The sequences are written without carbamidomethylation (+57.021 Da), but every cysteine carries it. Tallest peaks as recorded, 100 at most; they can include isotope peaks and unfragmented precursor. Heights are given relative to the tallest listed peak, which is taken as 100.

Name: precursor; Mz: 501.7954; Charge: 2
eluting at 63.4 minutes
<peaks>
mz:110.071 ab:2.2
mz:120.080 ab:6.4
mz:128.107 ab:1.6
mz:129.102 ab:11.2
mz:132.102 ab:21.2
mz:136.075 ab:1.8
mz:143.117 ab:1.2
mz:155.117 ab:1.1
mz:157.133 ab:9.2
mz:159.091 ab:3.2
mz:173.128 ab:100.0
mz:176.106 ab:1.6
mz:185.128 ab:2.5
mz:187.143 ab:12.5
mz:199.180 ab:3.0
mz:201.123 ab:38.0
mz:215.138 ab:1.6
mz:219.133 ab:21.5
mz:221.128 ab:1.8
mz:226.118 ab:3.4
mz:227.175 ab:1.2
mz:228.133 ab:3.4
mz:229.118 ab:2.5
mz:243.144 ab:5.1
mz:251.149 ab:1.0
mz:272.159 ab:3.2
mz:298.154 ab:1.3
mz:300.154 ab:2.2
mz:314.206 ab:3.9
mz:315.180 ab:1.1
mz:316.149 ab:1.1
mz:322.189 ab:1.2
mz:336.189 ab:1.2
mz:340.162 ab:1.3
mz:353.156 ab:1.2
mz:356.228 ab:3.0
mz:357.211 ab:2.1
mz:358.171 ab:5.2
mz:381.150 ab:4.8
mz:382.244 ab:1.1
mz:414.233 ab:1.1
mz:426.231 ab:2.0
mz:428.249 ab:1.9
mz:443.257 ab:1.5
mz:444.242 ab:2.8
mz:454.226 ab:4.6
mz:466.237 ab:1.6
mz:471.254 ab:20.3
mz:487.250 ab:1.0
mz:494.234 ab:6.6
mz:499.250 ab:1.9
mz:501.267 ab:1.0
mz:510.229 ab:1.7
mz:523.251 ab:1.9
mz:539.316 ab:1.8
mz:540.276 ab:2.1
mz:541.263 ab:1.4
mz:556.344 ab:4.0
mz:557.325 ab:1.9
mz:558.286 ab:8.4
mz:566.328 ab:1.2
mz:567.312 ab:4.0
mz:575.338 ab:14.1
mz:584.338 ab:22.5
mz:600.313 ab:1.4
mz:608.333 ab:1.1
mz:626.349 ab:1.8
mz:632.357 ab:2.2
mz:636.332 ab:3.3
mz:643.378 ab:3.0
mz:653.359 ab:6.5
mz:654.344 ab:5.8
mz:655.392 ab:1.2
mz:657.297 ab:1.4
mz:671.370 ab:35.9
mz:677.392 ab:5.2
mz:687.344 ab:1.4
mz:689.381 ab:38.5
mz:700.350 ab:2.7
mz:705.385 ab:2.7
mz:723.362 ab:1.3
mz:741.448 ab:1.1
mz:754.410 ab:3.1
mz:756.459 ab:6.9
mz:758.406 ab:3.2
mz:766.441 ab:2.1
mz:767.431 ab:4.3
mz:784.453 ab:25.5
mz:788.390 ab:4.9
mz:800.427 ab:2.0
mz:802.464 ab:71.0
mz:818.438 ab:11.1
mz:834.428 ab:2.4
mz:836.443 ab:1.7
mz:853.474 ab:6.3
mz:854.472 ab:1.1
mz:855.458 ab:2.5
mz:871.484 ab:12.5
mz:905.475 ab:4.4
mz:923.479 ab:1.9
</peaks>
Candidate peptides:
#1 SLLNKDLSL [0.99]
Precursor error: +0.5 ppm; Backbone bonds with an ion: 7 of 8; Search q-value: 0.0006; From protein: DNA (cytosine-5)-methyltransferase 1 (DNMT1, P26358); Position in protein: 84-92
Annotation:
mz,ion
132.102,y1+
173.128,a2+
199.180,LL-CO internal
201.123,b2+
219.133,y2+
227.175,LL internal
228.133,LN internal
229.118,DL internal
243.144,NK internal
314.206,b3+
316.149,DLS internal
336.189,b6++
356.228,LNK internal
357.211,KDL internal
358.171,NKD internal
428.249,b4+
444.242,KDLS internal
471.254,LNKD internal
539.316,b5-NH3+
556.344,b5+
557.325,y5-H2O+
575.338,y5+
643.378,a6+
653.359,b6-H2O+
654.344,b6-NH3+
671.370,b6+
689.381,y6+
756.459,a7+
766.441,b7-H2O+
767.431,b7-NH3+
784.453,b7+
802.464,y7+
853.474,b8-H2O+
854.472,b8-H2O+ M+1
871.484,b8+

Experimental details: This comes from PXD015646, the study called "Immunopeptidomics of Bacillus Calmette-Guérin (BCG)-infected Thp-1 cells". Sample conditions: organism: Homo sapiens infected with Mycobacterium bovis BCG; strain: THP-1; material: macrophage-like cells (PMA-differentiated); treatment: infection with BCG-GFP; extract: HLA class I-bound peptides (W6/32 immunoprecipitation); fraction: pooled even HPLC fractions. No protease was added before measurement. What were the spectra measured on? Orbitrap Fusion Lumos.